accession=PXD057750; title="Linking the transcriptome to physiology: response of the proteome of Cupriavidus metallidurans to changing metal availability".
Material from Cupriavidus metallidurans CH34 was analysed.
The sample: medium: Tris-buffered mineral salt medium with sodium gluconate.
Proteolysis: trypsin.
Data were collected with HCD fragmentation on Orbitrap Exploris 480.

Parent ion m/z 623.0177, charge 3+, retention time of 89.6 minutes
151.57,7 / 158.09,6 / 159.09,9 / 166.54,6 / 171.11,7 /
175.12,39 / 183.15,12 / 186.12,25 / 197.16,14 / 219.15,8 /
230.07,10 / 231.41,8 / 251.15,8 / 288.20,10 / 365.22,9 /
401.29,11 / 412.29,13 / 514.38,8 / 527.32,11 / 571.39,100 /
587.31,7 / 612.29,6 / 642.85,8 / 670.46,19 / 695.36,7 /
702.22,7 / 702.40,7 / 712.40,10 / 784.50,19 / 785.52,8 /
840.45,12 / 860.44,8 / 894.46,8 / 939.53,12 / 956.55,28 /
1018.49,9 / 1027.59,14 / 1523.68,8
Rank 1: (cam)-KLLDQGQAGDNVGLLLR (prob. 75%); else K(cam)LLDQGQAGDNVGLLLR (prob. 15%)
Positional isomers that this scan does not fully resolve.
From protein: Elongation factor Tu (tuf1, Q1LI13)
Protein positions: 266-282
Taxon: Cupriavidus metallidurans
Neutral mass: 1866.031 Da
Annotated peaks, assuming the first: 175.12 (y(1) +R); 288.20 (y(2) +L); 401.29 (y(3) +L); 514.38 (y(4) +L); 571.39 (y(5) +G); 670.46 (y(6) +V); 784.50 (y(7) +N); 956.55 (y(9) +GD); 1027.59 (y(10) +A); 186.12 (b(1) +(cam)-K); 412.29 (b(3) +LL); 527.32 (b(4) +D); 712.40 (b(6) +QG); 840.45 (b(7) +Q); 158.09 (y(1)-NH3); 939.53 (y(9)-NH3); 894.46 (b(8)-NH3); 171.11 (internal GL)